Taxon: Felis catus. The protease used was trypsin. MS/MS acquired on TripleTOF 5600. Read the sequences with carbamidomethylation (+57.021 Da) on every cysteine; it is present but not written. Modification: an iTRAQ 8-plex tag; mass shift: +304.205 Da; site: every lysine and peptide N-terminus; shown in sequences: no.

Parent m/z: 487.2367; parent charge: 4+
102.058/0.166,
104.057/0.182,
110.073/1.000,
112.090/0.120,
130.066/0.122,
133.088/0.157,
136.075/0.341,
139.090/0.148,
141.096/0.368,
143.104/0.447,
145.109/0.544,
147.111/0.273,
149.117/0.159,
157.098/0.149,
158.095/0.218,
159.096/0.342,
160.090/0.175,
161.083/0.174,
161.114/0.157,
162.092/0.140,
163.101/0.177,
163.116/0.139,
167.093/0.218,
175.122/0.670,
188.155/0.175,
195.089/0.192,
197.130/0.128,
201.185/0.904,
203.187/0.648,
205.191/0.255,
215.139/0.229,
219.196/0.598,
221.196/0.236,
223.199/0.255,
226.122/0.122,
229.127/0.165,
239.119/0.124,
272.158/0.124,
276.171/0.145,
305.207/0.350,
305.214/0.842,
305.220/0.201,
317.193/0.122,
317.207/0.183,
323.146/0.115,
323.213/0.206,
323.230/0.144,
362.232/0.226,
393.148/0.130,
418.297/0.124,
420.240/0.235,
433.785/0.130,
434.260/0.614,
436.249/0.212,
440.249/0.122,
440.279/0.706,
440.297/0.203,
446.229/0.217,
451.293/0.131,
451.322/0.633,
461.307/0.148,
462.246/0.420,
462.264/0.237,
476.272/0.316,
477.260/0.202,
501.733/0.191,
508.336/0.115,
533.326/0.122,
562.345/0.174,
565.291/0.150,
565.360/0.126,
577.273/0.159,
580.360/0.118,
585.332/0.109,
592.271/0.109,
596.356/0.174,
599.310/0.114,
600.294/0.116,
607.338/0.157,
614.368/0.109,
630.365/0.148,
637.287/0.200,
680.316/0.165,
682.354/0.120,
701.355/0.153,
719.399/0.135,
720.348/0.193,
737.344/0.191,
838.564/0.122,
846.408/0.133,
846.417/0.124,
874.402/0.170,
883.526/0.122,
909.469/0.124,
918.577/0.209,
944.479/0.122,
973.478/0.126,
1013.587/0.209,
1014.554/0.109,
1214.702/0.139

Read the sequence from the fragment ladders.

The precursor is at m/z 487.2367, its charge is 4+, and its neutral mass is 1944.918 Da.

Take water plus a proton (19.018) as the start and read the y series from the C-terminus:
y1 175.122: +156.104 = R
y2 276.171: +101.049 = T
y3 462.246: +186.075 = W
y4 599.310: +137.064 = H
y(n) 944.479: +345.169 = an unassigned stretch
Intact peptide (MH+) less the final y ion: 1001.45 = an unassigned stretch

The b series goes from the N-terminus, and its starting value is a proton (1.007):
b1 436.249: +435.242 = M with the terminal +304.21
b2 565.291: +129.042 = E
b3 680.316: +115.025 = D
b4 737.344: +57.028 = G
b5 874.402: +137.058 = H

b 874.402 plus y 944.479 differs from the neutral mass plus two protons by 128.05 = Q

From these steps alone: MEDGHQ{345.169}HWTR.

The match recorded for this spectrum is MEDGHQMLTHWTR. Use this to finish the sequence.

MLT accounts for the 345.169 gap (calc. 345.172).
Peptide mass: 1944.924 Da (calculated).

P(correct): 99%
Fragment assignments: y1 = 175.122, y2 = 276.171, y3 = 462.246, y4 = 599.310, y7 = 944.479, b1 = 436.249, b2 = 565.291, b3 = 680.316, b4 = 737.344, b5 = 874.402, b6^2 = 501.733, y1-NH3 = 158.095, y5-H2O = 682.354, a5 = 846.408, Imm-H = 110.073, cleaved tag = 305.214